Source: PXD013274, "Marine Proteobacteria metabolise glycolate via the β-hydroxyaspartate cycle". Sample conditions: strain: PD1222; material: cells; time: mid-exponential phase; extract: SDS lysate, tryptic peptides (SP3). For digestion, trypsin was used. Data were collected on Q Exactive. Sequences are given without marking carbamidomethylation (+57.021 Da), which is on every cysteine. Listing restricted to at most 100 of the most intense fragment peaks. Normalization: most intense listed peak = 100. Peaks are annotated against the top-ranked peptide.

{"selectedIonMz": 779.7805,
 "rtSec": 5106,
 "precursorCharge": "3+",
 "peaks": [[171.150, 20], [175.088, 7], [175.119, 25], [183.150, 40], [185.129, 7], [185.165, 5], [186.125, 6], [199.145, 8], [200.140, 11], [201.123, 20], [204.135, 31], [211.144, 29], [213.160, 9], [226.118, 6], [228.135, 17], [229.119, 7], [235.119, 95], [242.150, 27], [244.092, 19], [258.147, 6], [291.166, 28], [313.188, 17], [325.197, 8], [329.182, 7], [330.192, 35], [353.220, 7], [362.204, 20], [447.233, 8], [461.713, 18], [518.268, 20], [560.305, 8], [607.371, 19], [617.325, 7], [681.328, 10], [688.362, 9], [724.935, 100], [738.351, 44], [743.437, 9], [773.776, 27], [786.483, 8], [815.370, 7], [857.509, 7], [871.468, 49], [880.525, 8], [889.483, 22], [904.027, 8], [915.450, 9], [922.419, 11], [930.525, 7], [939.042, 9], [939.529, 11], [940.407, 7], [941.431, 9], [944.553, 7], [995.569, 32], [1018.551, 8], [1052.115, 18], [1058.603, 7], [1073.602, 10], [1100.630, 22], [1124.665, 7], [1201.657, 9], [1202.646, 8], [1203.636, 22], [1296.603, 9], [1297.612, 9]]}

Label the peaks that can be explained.
204.135  y2
291.166  y3
362.204  y4
560.305  y6
617.325  y7
688.362  y8
1124.665  y12
724.935  y15++
995.569  y20++
1052.115  y21++
1100.630  y22++
235.119  b2
889.483  b8
186.125  y2-H2O
930.525  y19-NH3++
330.192  b3-H2O
871.468  b8-H2O
880.525  b17-H2O++
1058.603  b21-H2O++
773.776  prec-H2O+++
183.150  internal PI-CO
185.129  internal LA
201.123  internal LD-CO
211.144  internal PI
226.118  internal AGP
229.119  internal LD
242.150  internal IAG
325.197  internal PAR

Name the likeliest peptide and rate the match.
HPILAELDPARPILIAGPTASGK
How sure: confident, 99%

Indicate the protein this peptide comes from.
tRNA dimethylallyltransferase (miaA, A1B964), residues 5 to 27.

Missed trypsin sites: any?
The peptide contains none.

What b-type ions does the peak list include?
b2 and b8.